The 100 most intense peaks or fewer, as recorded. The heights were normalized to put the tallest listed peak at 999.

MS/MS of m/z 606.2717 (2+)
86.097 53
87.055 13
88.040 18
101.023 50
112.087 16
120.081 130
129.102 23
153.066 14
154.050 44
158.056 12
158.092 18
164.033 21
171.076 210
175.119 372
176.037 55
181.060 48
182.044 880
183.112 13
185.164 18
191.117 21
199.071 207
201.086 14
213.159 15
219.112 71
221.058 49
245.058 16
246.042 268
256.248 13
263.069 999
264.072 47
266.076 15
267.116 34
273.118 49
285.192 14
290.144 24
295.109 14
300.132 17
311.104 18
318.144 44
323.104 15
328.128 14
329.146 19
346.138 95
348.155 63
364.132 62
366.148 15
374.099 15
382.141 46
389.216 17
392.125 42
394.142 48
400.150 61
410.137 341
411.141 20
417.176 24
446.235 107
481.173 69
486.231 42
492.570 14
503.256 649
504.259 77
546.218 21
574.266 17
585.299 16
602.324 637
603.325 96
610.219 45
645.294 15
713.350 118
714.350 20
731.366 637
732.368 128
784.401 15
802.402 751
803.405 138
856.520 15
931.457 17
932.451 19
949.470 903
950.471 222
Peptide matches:
#1 DM(ox)FAEVGGVDR, near certain
Mods: oxidation on M2
Chemical formula: C50H78N14O19S
Calculated monoisotopic mass: 1210.5288 Da
Mass error: +0.0 ppm
Matched intensity: 77%
Cleavages seen: 9 of 10
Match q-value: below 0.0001
Protein: Gbp1p (GBP1, Q39568)
Location: 161-171
Measured neutral mass: 1210.529 Da
Order not shown by the fragments: D1-M2
Labelled peaks: 263.07 is b2+ | 949.47 is y9+ | 802.40 is y8+ | 503.26 is y5+ | 602.32 is y6+ | 731.37 is y7+ | 175.12 is y1+ | 410.14 is b3+ | 950.47 is y9+ 13C | 199.07 is b2-CH4SO+ | 803.41 is y8+ 13C | 120.08 is immonium F | 732.37 is y7+ 13C | 713.35 is y7-H2O+ | 446.24 is y4+ | 603.33 is y6+ 13C | 346.14 is b3-CH4SO+ | 504.26 is y5+ 13C | 219.11 is internal-FA | 481.17 is b4+ | 348.16 is internal-FAE | 273.12 is y2-NH3+ | 264.07 is b2+ 13C | 382.14 is a3+ | 610.22 is b5+ | 392.13 is b3-H2O+ | 486.23 is y5-NH3+ | 267.12 is internal-M(ox)F-CO | 290.14 is y2+ | 417.18 is b4-CH4SO+ | 191.12 is internal-FA-CO | 546.22 is b5-CH4SO+ | 411.14 is b3+ 13C | 714.35 is y7-H2O+ 13C | 932.45 is y9-NH3+ | 329.15 is internal-GGVD | 88.04 is a1+ | 158.09 is y1-NH3+ | 931.46 is y9-H2O+ | 389.22 is y3+ | 112.09 is immonium R-NH3 | 585.30 is y6-NH3+ | 245.06 is b2-H2O+ | 366.15 is internal-M(ox)FA | 201.09 is internal-AE | 295.11 is internal-M(ox)F

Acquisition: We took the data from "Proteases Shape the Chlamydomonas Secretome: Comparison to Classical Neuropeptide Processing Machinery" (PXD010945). The sample material stems from Chlamydomonas reinhardtii. Conditions of this sample: material: soluble secretome of mating gametes; extract: SDS-PAGE gel slice, tryptic digest. Proteins were cut into peptides with trypsin. What were the spectra measured on? Orbitrap Fusion.